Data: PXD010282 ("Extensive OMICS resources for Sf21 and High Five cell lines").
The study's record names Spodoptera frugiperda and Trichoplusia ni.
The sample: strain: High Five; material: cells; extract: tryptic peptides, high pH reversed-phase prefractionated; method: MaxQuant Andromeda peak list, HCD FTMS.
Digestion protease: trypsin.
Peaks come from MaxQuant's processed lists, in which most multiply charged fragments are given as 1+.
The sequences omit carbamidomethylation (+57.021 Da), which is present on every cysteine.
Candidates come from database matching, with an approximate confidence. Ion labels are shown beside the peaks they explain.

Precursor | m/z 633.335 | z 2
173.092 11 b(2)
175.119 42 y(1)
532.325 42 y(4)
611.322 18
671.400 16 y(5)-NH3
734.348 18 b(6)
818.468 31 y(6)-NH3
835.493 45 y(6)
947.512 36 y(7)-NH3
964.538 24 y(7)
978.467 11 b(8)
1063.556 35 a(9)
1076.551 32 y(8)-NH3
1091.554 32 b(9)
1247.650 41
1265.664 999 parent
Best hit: ATEEFRPFIR
Estimated probability: 99%
PTMs: none
Calculated monoisotopic mass: 1264.6564 Da
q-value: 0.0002
Neutral mass: 1264.655 Da